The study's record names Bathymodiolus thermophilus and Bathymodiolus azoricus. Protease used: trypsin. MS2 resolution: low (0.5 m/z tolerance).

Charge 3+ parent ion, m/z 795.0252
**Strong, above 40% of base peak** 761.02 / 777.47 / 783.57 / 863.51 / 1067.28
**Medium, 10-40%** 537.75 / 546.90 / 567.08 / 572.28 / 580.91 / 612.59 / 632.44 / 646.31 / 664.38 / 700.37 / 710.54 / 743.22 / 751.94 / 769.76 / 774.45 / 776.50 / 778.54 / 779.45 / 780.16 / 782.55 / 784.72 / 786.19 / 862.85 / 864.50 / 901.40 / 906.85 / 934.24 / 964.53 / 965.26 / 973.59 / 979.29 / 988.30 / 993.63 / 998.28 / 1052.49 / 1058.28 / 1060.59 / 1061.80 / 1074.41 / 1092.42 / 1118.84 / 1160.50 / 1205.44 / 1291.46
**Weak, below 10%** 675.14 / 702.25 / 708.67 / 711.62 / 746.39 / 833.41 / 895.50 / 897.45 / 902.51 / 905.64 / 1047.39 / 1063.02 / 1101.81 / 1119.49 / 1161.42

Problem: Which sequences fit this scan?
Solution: YSFDDKQYLMQTYQYFDK
Confidence: near certain

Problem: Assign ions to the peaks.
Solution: 572.28: y4; 580.91: b9²⁺; 612.59: y9²⁺; 646.31: b10²⁺; 700.37: y5; 710.54: b11²⁺; 761.02: b12²⁺; 863.51: y6; 864.50: y6 13C; 964.53: y7; 993.63: y15²⁺; 1047.39: b8; 1061.80: b16²⁺; 1067.28: y16²⁺; 1092.42: y8; 1160.50: b9; 1161.42: b9 13C; 1291.46: b10

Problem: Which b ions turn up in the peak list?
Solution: b8, b9, b10, b11, b12 and b16.

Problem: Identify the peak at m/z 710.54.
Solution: The signal at m/z 710.54 corresponds to b11²⁺, namely the first 11 residues (YSFDDKQYLMQ), charge 2+.